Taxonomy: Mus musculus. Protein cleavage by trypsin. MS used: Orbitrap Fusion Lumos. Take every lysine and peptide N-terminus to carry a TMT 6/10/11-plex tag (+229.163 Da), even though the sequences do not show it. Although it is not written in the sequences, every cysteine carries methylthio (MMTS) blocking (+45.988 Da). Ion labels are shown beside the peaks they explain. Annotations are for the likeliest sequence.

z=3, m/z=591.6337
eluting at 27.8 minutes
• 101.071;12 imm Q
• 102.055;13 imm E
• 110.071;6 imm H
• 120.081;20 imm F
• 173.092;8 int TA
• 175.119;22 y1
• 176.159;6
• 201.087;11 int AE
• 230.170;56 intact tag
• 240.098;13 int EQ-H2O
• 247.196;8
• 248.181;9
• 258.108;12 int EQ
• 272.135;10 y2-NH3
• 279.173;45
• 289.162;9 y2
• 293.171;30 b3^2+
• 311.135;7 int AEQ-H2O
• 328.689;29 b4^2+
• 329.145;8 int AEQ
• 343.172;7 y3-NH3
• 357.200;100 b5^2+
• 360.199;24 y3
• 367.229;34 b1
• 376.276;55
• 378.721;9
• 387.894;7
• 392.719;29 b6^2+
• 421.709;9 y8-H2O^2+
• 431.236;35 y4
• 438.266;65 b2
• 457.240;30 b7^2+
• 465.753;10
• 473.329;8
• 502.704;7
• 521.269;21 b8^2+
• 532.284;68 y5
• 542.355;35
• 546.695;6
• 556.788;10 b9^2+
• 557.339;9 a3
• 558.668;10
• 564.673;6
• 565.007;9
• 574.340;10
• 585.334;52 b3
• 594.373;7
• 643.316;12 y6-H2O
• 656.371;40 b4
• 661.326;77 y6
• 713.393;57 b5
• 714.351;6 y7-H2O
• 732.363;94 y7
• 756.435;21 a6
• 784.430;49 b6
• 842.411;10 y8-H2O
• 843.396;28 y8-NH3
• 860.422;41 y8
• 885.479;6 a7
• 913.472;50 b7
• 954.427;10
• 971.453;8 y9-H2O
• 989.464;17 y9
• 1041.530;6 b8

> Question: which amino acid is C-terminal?
It is arginine (R).

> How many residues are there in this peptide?
A total of 15 residues.

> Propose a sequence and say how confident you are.
1) HAFAGAEQAETAANR 99%

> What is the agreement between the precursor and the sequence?
The m/z calculates to 591.6341, so the error is -0.7 ppm.

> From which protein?
Alpha-actinin-2 (Actn2, Q9JI91), residues 254 to 268; number of other genes with the same peptide: 1.